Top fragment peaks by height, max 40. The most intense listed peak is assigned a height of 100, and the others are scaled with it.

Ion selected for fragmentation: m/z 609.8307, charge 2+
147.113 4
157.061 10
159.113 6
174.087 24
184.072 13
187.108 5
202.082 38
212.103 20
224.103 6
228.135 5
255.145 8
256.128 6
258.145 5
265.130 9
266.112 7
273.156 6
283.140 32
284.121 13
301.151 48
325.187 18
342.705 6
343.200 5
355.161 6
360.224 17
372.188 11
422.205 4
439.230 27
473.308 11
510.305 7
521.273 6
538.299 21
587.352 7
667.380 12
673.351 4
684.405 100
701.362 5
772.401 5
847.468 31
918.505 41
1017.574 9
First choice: NSVAYPNLNVK
P(correct): 99%
Modified residues: none; Chemical formula: C54H87N15O17; Precursor error: +5.3 ppm; Intensity explained: 87%; Cleavages seen: 8 of 10; Protein match: Transketolase, central and C-terminal (Sedoheptulose-7-phosphate:D-glyceraldehyde-3-phosphate glycolaldehydetransferase) (tkt', Q185J5); Protein positions: 89-99; Observed mass: 1217.647 Da; Order not shown by the fragments: N1-S2, N9-V10
Assigned peaks:
147.113 4 y1
157.061 10 unknown
159.113 6 internal SV-CO
174.087 24 a2
184.072 13 b2-H2O
187.108 5 internal SV
202.082 38 b2
212.103 20 internal PN
224.103 6 unknown
228.135 5 internal NL
255.145 8 unknown
256.128 6 unknown
258.145 5 internal SVA
265.130 9 unknown
266.112 7 unknown
273.156 6 a3
283.140 32 b3-H2O
284.121 13 b3-NH3
301.151 48 b3
325.187 18 internal PNL
342.705 6 y6²⁺
343.200 5 y3-NH3
355.161 6 b4-NH3
360.224 17 y3
372.188 11 b4
422.205 4 unknown
439.230 27 internal PNLN
473.308 11 y4
510.305 7 unknown
521.273 6 unknown
538.299 21 internal PNLNV
587.352 7 y5
667.380 12 y6-NH3
673.351 4 unknown
684.405 100 y6
701.362 5 unknown
772.401 5 unknown
847.468 31 y7
918.505 41 y8
1017.574 9 y9

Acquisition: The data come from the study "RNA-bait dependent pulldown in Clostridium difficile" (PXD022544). Organism(s): Clostridioides difficile 630. Sample conditions: strain: 630; material: cell lysate; extract: RNA-bait pull-down eluate (streptavidin beads). Digestion was done with trypsin. Instrument and fragmentation method: Orbitrap Fusion, HCD.